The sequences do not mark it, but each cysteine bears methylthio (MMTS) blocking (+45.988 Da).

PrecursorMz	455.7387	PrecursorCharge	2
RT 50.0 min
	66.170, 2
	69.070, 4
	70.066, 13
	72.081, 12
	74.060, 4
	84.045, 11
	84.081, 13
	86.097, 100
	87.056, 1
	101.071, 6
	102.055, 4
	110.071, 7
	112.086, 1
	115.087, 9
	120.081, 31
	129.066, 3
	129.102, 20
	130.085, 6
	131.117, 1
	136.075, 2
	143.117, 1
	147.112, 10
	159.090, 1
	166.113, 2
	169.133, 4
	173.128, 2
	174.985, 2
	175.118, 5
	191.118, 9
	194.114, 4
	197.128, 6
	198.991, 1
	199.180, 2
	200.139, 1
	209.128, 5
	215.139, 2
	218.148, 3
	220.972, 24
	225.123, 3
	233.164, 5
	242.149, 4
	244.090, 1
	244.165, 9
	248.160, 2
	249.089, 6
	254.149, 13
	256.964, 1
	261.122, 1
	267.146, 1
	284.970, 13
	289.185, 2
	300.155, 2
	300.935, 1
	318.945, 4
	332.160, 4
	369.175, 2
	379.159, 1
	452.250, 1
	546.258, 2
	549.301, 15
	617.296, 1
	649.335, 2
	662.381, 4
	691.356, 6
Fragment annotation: imm. L/I (86.097) | y1-H2O (129.102) | y5 (549.301) | imm. K-NH3 (84.081) | imm. P (70.066) | y1 (147.112) | y1-NH3 (130.085) | b2 (249.089) | imm. T (74.060) | int(PYA) (332.160) | y6 (662.381) | y2 (218.148) | imm. Y (136.075) | y3 (289.185) | y4 (452.250) | y2-H2O (200.139)
ID: M(ox)TIPYAAK - high
Mods: oxidation on M1 | Mass error: -0.2 ppm | Bond coverage: 6 of 7 | Protein: DNA-directed RNA polymerase III subunit RPC2 (RET1, P22276) | Protein's organism: Saccharomyces cerevisiae | Neutral mass: 909.463 Da | Residues the ladder does not order: M1-T2

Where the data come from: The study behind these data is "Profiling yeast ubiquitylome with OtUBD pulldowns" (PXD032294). organism=Saccharomyces cerevisiae. Experimental condition: material: whole cell lysate, affinity pulldown eluate; medium: YPD; time: mid-exponential phase. Enzymatic digestion was performed using trypsin. MS instrument: Q Exactive.